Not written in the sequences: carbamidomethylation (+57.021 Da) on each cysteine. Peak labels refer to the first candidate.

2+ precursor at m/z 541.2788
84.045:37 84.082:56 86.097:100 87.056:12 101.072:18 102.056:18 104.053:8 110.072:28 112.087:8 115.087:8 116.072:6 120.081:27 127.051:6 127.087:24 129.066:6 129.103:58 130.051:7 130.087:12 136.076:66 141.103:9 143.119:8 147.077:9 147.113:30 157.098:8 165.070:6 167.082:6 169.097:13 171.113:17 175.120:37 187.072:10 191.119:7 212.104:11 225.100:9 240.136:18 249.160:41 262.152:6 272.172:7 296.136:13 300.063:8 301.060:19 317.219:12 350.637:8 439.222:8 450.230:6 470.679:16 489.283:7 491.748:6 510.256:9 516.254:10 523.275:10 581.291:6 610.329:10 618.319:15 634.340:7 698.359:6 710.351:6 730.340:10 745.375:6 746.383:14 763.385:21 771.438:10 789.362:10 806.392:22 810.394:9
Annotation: 147.113 y1 | 439.222 y3 | 510.256 y4 | 581.291 y5 | 810.394 y7 | 171.113 b2 | 806.392 b8 | 129.103 y1-H2O | 130.087 y1-NH3 | 789.362 b8-NH3 | 143.119 a2 | 84.045 E-H2O immonium | 84.082 K-NH3 immonium | 86.097 L/I immonium | 101.072 Q immonium | 102.056 E immonium | 136.076 Y immonium
Leading candidate: LGTTQAAYEK
Probability correct: 0.99
Modified residues: none
Elemental formula: C47H76N12O17
Monoisotopic mass: 1080.5451 Da
Share of listed intensity explained: 47%
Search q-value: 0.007
Observed mass: 1080.543 Da

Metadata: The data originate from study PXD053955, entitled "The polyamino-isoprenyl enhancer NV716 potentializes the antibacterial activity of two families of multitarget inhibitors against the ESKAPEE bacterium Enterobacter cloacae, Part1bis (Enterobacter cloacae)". Taxonomy: Enterobacter cloacae. The study tests whether the membrane-permeabilizing enhancer NV716 lets oxadiazolone (OX) and cyclipostin/cyclophostin (CyC) inhibitors act on Enterobacter cloacae. It identifies their protein targets by click-chemistry activity-based protein profiling. Cultures were treated with alkyne probes iBPyneOX or CyC32yne plus NV716, or DMSO plus NV716 as the control. Biotin-clicked proteins were enriched on streptavidin and compared by label-free quantification. Digest: trypsin. Mass spectrometer: Q Exactive Plus. Note that fragments of known charge are reported as if singly charged.